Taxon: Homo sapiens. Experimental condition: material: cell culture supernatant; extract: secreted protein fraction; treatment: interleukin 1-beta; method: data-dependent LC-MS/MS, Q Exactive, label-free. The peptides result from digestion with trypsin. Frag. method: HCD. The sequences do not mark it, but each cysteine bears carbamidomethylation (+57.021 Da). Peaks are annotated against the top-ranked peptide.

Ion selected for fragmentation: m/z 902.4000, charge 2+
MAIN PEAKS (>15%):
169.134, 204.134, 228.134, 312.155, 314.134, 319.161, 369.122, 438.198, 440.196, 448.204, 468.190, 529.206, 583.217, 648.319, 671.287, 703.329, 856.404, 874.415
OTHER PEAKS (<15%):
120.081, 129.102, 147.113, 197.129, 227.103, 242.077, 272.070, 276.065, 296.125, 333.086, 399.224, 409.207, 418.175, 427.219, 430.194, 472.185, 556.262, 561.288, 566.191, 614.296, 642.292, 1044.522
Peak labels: {"y1+": 147.113, "y2+": 204.134, "y3+": 319.161, "y4+": 448.204, "y5+": 561.288, "y6+": 648.319, "y8+": 874.415, "y10+": 1044.522, "y1-H2O+": 129.102, "y4-H2O+": 430.194, "y8-H2O+": 856.404, "b2-NH3+": 272.070, "b3-NH3+": 369.122, "b4-NH3+": 468.190, "b5-NH3+": 583.217, "PV-CO internal": 169.134, "PV internal": 197.129, "PE internal": 227.103, "DC internal": 276.065, "PES-H2O internal": 296.125, "PVD internal": 312.155, "PES internal": 314.134, "DCG internal": 333.086, "IPES internal": 427.219, "PVDC internal": 472.185, "PVDCG internal": 529.206, "PESIE internal": 556.262, "PVDCGI internal": 642.292, "PESIEN[+0.9840] internal": 671.287}
Top hit: CQPVDCGIPESIEN[+0.9840]GK
Confidence: near certain, 99%
Mods: deamidation on N14; Protein's organism: Homo sapiens; Measured neutral mass: 1802.785 Da